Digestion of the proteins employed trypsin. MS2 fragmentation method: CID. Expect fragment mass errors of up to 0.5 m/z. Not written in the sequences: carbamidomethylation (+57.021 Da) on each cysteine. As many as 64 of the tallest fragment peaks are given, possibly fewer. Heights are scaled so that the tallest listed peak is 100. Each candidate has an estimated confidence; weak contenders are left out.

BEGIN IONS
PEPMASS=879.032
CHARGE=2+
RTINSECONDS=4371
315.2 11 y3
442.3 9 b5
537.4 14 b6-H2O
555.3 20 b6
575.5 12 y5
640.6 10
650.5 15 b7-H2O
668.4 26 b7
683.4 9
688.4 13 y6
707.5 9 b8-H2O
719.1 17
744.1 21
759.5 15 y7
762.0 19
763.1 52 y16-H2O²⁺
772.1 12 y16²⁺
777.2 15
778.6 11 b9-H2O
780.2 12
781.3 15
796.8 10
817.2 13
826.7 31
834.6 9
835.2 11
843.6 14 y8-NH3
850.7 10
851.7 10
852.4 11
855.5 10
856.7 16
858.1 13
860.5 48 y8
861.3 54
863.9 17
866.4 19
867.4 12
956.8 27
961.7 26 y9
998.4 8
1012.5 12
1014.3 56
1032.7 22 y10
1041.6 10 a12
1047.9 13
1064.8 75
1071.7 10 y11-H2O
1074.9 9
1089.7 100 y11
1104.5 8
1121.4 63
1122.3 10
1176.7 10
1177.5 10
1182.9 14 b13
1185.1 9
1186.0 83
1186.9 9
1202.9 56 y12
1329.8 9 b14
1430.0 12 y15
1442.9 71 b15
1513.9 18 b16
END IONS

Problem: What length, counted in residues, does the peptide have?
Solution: Its length is 18 residues.

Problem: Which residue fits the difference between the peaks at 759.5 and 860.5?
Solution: The peaks are 101.0 apart, matching threonine (T) with residue mass 101.0.

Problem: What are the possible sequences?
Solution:
* TLIGGIIGATTALFLAPK	0.99